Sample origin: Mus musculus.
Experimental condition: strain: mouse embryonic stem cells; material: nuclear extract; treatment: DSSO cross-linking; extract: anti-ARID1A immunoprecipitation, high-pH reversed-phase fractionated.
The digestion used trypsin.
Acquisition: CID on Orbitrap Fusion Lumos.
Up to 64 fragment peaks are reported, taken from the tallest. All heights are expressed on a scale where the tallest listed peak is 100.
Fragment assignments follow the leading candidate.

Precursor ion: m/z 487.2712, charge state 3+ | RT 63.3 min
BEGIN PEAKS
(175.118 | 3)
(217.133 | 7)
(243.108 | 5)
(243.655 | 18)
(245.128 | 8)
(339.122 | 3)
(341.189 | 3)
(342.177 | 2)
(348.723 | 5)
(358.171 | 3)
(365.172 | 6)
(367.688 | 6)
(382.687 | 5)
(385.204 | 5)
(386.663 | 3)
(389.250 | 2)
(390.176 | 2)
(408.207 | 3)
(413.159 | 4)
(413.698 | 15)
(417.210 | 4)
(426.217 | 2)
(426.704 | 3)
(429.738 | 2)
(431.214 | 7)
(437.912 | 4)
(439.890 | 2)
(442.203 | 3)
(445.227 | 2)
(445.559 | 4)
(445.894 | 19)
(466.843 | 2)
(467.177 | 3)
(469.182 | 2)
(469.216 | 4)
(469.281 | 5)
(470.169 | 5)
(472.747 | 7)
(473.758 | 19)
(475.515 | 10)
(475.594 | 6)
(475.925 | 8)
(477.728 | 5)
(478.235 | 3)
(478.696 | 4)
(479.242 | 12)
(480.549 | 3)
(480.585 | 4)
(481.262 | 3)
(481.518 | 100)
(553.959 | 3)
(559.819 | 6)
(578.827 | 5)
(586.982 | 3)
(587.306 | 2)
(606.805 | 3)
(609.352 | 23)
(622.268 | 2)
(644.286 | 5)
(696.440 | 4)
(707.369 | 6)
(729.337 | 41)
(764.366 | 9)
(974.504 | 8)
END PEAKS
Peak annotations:
y1 +R	175.118
y3 +LT	389.250
y4²⁺ +P	243.655
y6 +PL	696.440
y6²⁺	348.723
y10²⁺	559.819
y11²⁺ +V	609.352
b2 +NQ	243.108
b3 +V	342.177
b7	764.366
b7²⁺	382.687
b8²⁺ +P	431.214
b9 +L	974.504
y4-NH3	469.281
b9-NH3²⁺	479.242
precursor-H2O³⁺	481.262
Putative peptide: NQVLHGDPLPLTR (confidence 99%)
Theoretical neutral mass: 1458.7943 Da; Backbone bonds with an ion: 7 of 12; Source protein: WD repeat and HMG-box DNA-binding protein 1 (Wdhd1, P59328); Observed mass: 1458.792 Da